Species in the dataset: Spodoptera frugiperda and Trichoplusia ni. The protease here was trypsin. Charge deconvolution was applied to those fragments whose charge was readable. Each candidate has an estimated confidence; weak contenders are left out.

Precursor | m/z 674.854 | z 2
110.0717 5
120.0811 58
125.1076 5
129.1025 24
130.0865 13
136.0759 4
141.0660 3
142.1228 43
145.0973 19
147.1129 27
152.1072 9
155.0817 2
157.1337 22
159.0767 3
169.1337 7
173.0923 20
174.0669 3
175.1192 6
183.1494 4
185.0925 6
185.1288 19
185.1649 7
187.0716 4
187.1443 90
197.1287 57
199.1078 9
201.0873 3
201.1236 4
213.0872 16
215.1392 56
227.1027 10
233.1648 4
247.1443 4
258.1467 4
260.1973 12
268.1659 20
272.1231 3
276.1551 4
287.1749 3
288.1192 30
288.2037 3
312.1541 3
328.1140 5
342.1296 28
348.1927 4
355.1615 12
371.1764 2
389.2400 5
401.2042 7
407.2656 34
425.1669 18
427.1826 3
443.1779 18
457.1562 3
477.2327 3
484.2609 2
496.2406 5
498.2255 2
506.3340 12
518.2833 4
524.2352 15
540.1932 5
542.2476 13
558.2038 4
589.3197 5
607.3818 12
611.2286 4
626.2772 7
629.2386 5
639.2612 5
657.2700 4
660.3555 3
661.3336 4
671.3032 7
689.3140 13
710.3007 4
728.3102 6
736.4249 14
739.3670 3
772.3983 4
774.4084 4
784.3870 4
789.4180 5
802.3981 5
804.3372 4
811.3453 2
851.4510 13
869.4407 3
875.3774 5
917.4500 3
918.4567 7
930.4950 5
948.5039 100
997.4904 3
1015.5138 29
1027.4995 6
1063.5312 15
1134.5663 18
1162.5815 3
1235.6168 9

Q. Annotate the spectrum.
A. 120.0811 [F immonium], 129.1025 [y1-H2O+], 130.0865 [y1-NH3+], 145.0973 [internal TA-CO], 147.1129 [y1+], 155.0817 [internal TA-H2O], 159.0767 [internal AD-CO], 173.0923 [internal TA], 185.0925 [internal DP-CO], 187.0716 [internal AD], 187.1443 [a2+], 197.1287 [b2-H2O+], 201.1236 [internal TV], 213.0872 [internal DP], 215.1392 [b2+], 247.1443 [internal VF], 260.1973 [y2+], 268.1659 [b3-H2O+], 288.1192 [internal TAD], 328.1140 [internal DPD], 342.1296 [internal PDE], 348.1927 [internal TVF], 401.2042 [b4+], 407.2656 [y3+], 443.1779 [internal PDET], 457.1562 [internal DPDE], 477.2327 [internal ETVF], 506.3340 [y4+], 542.2476 [internal PDETV], 607.3818 [y5+], 689.3140 [internal PDETVF], 736.4249 [y6+], 851.4510 [y7+], 930.4950 [y8-H2O+], 948.5039 [y8+], 1063.5312 [y9+], 1134.5663 [y10+], 1235.6168 [y11+]

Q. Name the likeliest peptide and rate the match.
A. ITADPDETVFLK (confidence 0.99)

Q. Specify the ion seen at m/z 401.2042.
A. You are looking at b4+ at m/z 401.2042, which corresponds to the first 4 residues (ITAD), charge 1+.

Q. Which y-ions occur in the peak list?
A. y1, y2, y3, y4, y5, y6, y7, y8, y9, y10 and y11.

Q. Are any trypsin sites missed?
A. Missed cleavages: none.